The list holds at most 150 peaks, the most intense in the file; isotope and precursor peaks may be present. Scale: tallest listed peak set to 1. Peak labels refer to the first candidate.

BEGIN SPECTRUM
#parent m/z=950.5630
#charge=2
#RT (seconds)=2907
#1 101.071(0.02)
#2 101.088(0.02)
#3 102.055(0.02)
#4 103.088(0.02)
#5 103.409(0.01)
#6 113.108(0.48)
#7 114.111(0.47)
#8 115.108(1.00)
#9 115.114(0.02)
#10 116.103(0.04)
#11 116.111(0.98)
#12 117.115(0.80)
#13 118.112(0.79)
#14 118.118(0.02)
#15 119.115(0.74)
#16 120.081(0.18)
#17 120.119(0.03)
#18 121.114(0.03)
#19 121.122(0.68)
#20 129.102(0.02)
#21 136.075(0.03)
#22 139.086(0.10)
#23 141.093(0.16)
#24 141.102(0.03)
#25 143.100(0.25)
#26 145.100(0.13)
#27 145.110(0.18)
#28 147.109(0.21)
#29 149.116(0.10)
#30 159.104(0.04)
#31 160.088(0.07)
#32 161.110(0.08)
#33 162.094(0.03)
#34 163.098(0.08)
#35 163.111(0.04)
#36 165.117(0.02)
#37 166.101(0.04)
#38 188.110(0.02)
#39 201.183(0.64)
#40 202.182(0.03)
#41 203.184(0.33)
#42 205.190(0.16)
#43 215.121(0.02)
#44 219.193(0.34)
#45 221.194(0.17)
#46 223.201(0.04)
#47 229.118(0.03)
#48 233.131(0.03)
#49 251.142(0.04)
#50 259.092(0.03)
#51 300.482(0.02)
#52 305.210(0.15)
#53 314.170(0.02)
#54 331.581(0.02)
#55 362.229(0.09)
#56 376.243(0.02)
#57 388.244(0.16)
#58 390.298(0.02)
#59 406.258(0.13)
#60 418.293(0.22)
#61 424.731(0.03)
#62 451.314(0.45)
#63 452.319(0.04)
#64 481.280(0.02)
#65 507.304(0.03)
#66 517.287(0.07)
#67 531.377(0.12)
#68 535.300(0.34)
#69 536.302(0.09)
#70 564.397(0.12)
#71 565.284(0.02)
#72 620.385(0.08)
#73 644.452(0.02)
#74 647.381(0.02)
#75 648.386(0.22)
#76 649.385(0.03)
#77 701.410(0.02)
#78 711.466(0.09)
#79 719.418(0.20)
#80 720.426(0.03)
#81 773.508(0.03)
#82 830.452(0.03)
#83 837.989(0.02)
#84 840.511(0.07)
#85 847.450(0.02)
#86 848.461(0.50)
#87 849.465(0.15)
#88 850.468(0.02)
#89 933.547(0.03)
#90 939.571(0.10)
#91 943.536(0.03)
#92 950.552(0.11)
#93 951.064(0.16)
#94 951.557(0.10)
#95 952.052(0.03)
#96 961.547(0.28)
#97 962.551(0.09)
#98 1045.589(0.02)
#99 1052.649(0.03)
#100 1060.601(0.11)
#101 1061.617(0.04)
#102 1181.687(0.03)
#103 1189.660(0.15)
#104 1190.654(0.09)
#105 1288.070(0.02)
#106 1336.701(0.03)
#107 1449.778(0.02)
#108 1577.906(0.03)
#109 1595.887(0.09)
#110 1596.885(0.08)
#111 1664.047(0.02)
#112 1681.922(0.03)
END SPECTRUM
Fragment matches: y1 +K(+304.21) = 451.314, y2 +L = 564.397, y3 +F = 711.466, y4 +E = 840.511, y5 +V = 939.571, y6 +I = 1052.649, y7 +E = 1181.687, b1 +(+304.21)-T = 406.258, b2 +E = 535.300, b3 +L = 648.386, b4 +A = 719.418, b5 +E = 848.461, b6 +I = 961.547, b7 +V = 1060.601, b8 +E = 1189.660, b9 +F = 1336.701, b10 +L = 1449.778, b2-H2O = 517.287, b4-H2O = 701.410, b5-H2O = 830.452, b6-H2O = 943.536, a2 = 507.304, a3 = 620.385, a6 = 933.547, internal-ELA = 314.170, imm E = 102.055, whole tag = 305.210, reporter = 113.108, reporter = 114.111, reporter = 115.108, reporter = 115.114, reporter = 116.103, reporter = 116.111, reporter = 117.115, reporter = 118.112, reporter = 118.118, reporter = 119.115, reporter = 120.119, reporter = 121.114, reporter = 121.122, y1 13C = 452.319, b2 13C = 536.302, b3 13C = 649.385, b4 13C = 720.426, b5 13C = 849.465, b5 13C2 = 850.468, b6 13C = 962.551, b8 13C = 1190.654
Top hit: (+304.21)-TELAEIVEFLK(+304.21) [very strong]
PTMs: an iTRAQ 8-plex tag on the N-terminus and an iTRAQ 8-plex tag on K11
Chemical formula: C74[13C]14H146N18[15N]2O25
Mass error: -3.4 ppm
Intensity explained: 65%
Backbone bonds with an ion: 10 of 10
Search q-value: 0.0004
Protein match: ATP-dependent zinc metalloprotease FtsH (ftsH, B0JL29)
Observed mass: 1899.111 Da

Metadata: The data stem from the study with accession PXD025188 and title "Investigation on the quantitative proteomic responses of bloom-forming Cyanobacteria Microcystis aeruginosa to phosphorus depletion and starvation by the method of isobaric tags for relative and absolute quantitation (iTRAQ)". The sample is from Microcystis aeruginosa. Experimental condition: strain: FACHB-905; material: cells; medium: BG-11 with varied phosphorus; time: 7 days; mixed conditions: phosphorus 5.4 mg/L (2 replicates), 0.054 mg/L (3 replicates), 0 mg/L (3 replicates); fraction: SCX fraction 5. Enzymatic digestion was performed using trypsin. Instrument: Q Exactive HF, HCD.